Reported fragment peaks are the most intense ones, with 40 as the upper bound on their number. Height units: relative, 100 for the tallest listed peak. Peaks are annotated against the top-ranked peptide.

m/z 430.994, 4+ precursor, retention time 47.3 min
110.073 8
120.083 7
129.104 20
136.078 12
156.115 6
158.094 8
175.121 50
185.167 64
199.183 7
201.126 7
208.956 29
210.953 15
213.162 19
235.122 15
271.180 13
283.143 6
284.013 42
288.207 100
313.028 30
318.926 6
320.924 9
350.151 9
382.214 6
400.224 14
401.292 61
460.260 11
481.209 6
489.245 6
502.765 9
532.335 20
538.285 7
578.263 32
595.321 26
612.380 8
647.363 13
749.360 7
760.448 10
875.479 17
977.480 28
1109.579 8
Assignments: 175.121 y1; 288.207 y2; 401.292 y3; 532.335 y4; 647.363 y5; 760.448 y6; 875.479 y7; 213.162 b2; 612.380 b6; 595.321 b11 2+; 158.094 y1-NH3; 271.180 y2-NH3; 185.167 a2; 235.122 internal-PH; 350.151 internal-PHD; 400.224 internal-VGDK; 481.209 internal-HDLD; 578.263 internal-PHDLD; 110.073 imm H
Peptide matches: {"LVGDKVPHDLDMLLR": "99%"}
Mods: none
Formula: C76H129N21O22S
Theoretical neutral mass: 1719.9342 Da
From protein: Phospholipid transfer protein (PLTP, P55058)
Protein positions: 290-304
Organism: Homo sapiens
Order not shown by the fragments: L1-V2, G3-V6, P7-H8

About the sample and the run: The material is from Homo sapiens. Which fragmentation method? HCD.